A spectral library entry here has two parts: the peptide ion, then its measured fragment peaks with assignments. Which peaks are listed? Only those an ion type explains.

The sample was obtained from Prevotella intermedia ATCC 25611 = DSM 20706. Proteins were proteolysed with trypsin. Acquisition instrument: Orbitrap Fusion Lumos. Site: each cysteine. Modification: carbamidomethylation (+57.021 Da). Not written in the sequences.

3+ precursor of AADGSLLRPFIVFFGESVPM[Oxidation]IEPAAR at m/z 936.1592
120.080,37 = Imm-F
143.081,3 = b2
175.119,6 = y1
205.097,4 = internal FG
245.095,8 = internal PM[Oxidation]
245.128,4 = internal PF
267.149,7 = internal FF-CO
295.145,4 = internal FF
334.139,6 = internal FGE
358.212,7 = internal PFI
397.218,5 = y4-NH3
414.245,36 = y4
418.735,8 = y8-CH4SO(2+)
450.734,27 = y8(2+)
487.221,4 = internal PM[Oxidation]IE
543.288,10 = y5
571.322,9 = b11(2+)
620.856,10 = b12(2+)
656.371,11 = y6
784.430,12 = b8
803.405,5 = y7
836.462,100 = y8-CH4SO
900.460,74 = y8
1022.560,6 = y10-CH4SO
1028.547,7 = b10
1086.561,4 = y10
1113.643,8 = a11
1141.634,19 = b11
1208.625,6 = y12-CH4SO
1212.710,17 = a12
1240.703,33 = b12
1359.770,7 = a13
1360.777,9 = a13+i
1387.769,18 = b13
1534.849,4 = b14
1879.005,10 = a18
1907.001,5 = b18
Assignment confidence: 0.99

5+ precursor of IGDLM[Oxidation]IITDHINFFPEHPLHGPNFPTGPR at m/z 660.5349
110.071,35 = Imm-H
120.080,53 = Imm-F
143.118,11 = a2
171.113,18 = b2
175.119,7 = y1
228.134,42 = internal IN
233.132,14 = internal LM[Oxidation]-CO
261.126,15 = internal LM[Oxidation]
264.150,27 = y5(2+)
267.109,7 = internal EH
286.140,56 = b3
329.193,8 = y3
354.141,7 = internal TDH
364.162,10 = internal PEH
374.211,9 = internal LM[Oxidation]I
376.154,10 = internal DLM[Oxidation]
430.241,22 = y4
433.175,25 = internal GDLM[Oxidation]
467.224,8 = internal ITDH
482.261,10 = b5-CH4SO
518.264,7 = a5
527.294,100 = y5
540.272,23 = y10(2+)
546.259,18 = b5
645.341,39 = y12(2+)
674.362,11 = y6
676.841,7 = b12(2+)
704.867,9 = y13-H2O(2+)
713.870,21 = y13(2+)
788.403,8 = y7
818.407,7 = y15-NH3(2+)
826.917,74 = y15(2+)
843.080,16 = y22(3+)
875.770,7 = b23(3+)
880.774,21 = y23(3+)
881.108,44 = y23(3+)+i
885.455,17 = y8
900.451,19 = y16(2+)
918.467,22 = y24(3+)
942.478,38 = y9
967.480,8 = y25(3+)
967.813,20 = y25(3+)+i
988.494,8 = b9
1031.006,27 = y18(2+)
1031.507,38 = y18(2+)+i
1043.513,19 = y27(3+)
1079.536,19 = y10
1087.548,8 = y19(2+)
1088.049,14 = y19(2+)+i
1101.555,8 = b19-H2O(2+)
1289.671,21 = y12
Assignment confidence: 0.99

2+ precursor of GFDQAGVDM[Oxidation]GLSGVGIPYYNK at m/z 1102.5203
120.080,5 = Imm-F
129.102,13 = y1-H2O
130.086,2 = y1-NH3
136.075,6 = Imm-Y
147.112,6 = y1
177.102,7 = a2
205.097,7 = b2
211.144,3 = internal IP
214.118,4 = internal GVG
233.128,9 = internal PY-CO
244.092,10 = internal DQ
244.129,6 = y2-NH3
261.123,18 = internal PY
261.155,19 = y2
263.102,4 = internal FD
278.113,3 = internal YN
301.150,2 = internal SGVG
315.129,2 = internal DQA
318.147,3 = internal M[Oxidation]GL
320.091,3 = internal DM[Oxidation]G
320.124,9 = b3
327.134,2 = internal YY
343.161,2 = internal AGVD
372.151,2 = internal DQAG
391.161,3 = internal FDQ
405.178,2 = internal M[Oxidation]GLS
407.192,5 = y3-NH3
424.186,10 = internal PYY
424.219,23 = y3
430.172,2 = b4-H2O
433.174,2 = internal DM[Oxidation]GL
448.182,3 = b4
462.198,2 = internal FDQA
501.207,2 = b5-H2O
502.194,3 = b5-NH3
519.219,4 = b5
538.229,6 = internal PYYN
559.216,2 = b6-NH3
587.282,8 = y4
658.288,2 = b7-NH3
667.308,10 = y5-NH3
675.307,3 = b7
684.334,100 = y5
797.417,5 = y6
854.438,14 = y7
953.505,2 = y8
1010.527,4 = y9
1097.560,8 = y10
1267.664,3 = y12
1414.705,2 = y13
1465.728,3 = y14-CH4SO
1466.729,4 = y14-CH4SO+i
1529.729,3 = y14
1530.736,3 = y14+i
1621.820,2 = y16-CH4SO
1685.814,3 = y16
Assignment confidence: 0.99

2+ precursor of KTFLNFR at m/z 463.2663
84.080,100 = Imm-K-NH3
86.096,41 = Imm-L/I
101.107,9 = a1
120.080,23 = Imm-F
158.092,6 = y1-NH3
175.118,27 = y1
436.230,7 = y3
549.315,18 = y4
696.383,72 = y5
797.431,94 = y6
Assignment confidence: 0.99

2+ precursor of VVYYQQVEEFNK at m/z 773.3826
120.080,20 = Imm-F
129.102,52 = y1-H2O
136.075,100 = Imm-Y
147.113,19 = y1
171.149,86 = a2
199.144,63 = b2
261.156,27 = y2
362.207,19 = b3
537.267,26 = y4
666.308,31 = y5
765.377,40 = y6
1004.475,38 = y8-NH3
1021.498,25 = y8
1184.553,33 = y9
1347.626,28 = y10
Assignment confidence: 0.99